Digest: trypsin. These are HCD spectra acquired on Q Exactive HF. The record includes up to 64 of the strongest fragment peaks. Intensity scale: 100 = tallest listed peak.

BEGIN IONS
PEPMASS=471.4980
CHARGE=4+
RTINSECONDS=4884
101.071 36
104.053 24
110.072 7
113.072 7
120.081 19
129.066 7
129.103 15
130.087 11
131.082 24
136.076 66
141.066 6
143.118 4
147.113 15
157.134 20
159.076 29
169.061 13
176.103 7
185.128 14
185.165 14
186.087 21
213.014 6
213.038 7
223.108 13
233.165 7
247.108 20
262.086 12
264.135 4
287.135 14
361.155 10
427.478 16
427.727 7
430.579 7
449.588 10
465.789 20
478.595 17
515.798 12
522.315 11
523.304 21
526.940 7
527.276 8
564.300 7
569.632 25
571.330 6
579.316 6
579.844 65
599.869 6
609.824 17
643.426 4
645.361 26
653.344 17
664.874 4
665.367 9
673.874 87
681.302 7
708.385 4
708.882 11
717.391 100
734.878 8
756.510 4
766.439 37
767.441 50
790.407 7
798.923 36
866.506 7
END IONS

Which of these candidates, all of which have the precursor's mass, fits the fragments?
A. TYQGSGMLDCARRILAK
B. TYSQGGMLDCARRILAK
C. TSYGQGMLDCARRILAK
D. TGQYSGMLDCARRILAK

Result: D, TGQYSGMLDCARRILAK.

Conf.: 99%
Annotated peaks: 101.07: Imm-Q, 104.05: Imm-M, 129.10: y1-H2O, 130.09: y1-NH3, 131.08: a2, 136.08: Imm-Y, 141.07: b2-H2O, 147.11: y1, 157.13: LA-CO internal, 159.08: b2, 185.13: LA internal, 186.09: GQ internal, 287.14: b3, 430.58: y11+++, 449.59: y12+++, 465.79: y8++, 478.60: y13+++, 523.30: y9++, 571.33: y10-NH3++, 579.84: y10++, 645.36: y11++, 664.87: y12-H2O++, 665.37: y12-NH3++, 673.87: y12++, 708.39: y13-H2O++, 708.88: y13-NH3++, 717.39: y13++, 790.41: y14-NH3++, 798.92: y14++